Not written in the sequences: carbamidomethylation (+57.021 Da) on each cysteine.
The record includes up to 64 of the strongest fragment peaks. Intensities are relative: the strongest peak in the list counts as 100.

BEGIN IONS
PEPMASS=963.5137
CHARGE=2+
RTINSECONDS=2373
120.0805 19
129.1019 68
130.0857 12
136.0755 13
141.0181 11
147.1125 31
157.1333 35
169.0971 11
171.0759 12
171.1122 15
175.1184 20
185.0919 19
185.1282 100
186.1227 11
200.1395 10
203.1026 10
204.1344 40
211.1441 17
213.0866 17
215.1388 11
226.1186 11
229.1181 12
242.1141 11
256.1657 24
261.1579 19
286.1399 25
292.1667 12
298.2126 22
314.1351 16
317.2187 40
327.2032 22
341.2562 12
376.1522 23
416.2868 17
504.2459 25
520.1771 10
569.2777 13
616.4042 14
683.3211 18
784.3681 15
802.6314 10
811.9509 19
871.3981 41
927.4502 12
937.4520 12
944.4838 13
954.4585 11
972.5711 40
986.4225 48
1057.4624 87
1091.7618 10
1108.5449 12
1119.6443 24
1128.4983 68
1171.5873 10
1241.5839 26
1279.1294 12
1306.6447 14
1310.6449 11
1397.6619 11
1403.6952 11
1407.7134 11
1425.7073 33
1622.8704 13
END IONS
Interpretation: TTTPDYKFPSTASIVIGK, probability 99%
Chemical formula: C88H140N20O28
Precursor error: -0.9 ppm
Matched intensity: 36%
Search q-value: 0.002
Protein: Beta-ketoacyl-[acyl-carrier-protein] synthase III (fabH, A0A2A6EH02)
Position in protein: 84-101
Precursor neutral mass: 1925.013 Da
Stretches of unproven order: P4-K7, P9-A12
Fragment matches: 120.0805 immonium F; 129.1019 y1-H2O; 130.0857 y1-NH3; 136.0755 immonium Y; 147.1125 y1; 185.0919 b2-H2O; 186.1227 y2-H2O; 203.1026 b2; 204.1344 y2; 286.1399 b3-H2O; 314.1351 internal TPD; 317.2187 y3; 376.1522 internal PDY; 416.2868 y4; 504.2459 internal PDYK; 616.4042 y6; 811.9509 y15++; 954.4585 b8; 972.5711 y10; 1119.6443 y11; 1397.6619 b13; 1622.8704 y15

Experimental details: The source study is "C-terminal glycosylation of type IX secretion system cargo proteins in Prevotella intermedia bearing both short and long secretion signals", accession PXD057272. The biological source of the sample is Prevotella intermedia ATCC 25611 = DSM 20706. Conditions of this sample: strain: ATCC 25611; medium: brain-heart infusion and tryptic soy broth with hemin, vitamin K and cysteine; time: 24 h growth. Proteolysis was carried out with trypsin. The instrument in this experiment was Orbitrap Fusion Lumos.